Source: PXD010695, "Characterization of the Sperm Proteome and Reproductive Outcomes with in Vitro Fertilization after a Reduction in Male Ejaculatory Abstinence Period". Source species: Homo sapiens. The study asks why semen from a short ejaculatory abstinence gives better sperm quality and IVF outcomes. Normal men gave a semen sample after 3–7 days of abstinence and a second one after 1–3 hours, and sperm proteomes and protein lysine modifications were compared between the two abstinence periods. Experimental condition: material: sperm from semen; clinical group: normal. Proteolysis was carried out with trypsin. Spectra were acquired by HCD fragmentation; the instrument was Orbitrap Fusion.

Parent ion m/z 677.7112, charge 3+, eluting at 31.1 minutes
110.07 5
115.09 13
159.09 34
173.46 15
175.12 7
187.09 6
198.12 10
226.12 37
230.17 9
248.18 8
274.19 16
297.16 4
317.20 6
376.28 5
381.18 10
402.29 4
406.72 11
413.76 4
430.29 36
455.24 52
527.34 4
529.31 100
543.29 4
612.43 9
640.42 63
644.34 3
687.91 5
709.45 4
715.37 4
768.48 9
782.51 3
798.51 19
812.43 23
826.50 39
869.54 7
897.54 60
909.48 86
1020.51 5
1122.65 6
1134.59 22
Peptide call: [+229.1629]-SLPLWAPQPPADPGSLR, 0.99
Formula: C91[13C]4H148N23[15N]O25; Mass error: -1.7 ppm; Intensity explained: 87%; Protein: CD177 antigen (CD177, Q8N6Q3); Position in protein: 116-132; Species: Homo sapiens; Measured neutral mass: 2030.112 Da
Fragment matches: 175.12 = y1, 529.31 = y5, 644.34 = y6, 715.37 = y7, 812.43 = y8, 406.72 = y8²⁺, 909.48 = y9, 455.24 = y9²⁺, 1134.59 = y11, 317.20 = b1, 430.29 = b2, 527.34 = b3, 640.42 = b4, 826.50 = b5, 897.54 = b6, 1122.65 = b8, 1020.51 = y10-NH3, 402.29 = a2, 612.43 = a4, 798.51 = a5, 869.54 = a6, 198.12 = int(PQ-CO), 226.12 = int(PQ), 297.16 = int(APQ), 381.18 = int(PPAD), 159.09 = W immonium, 230.17 = intact tag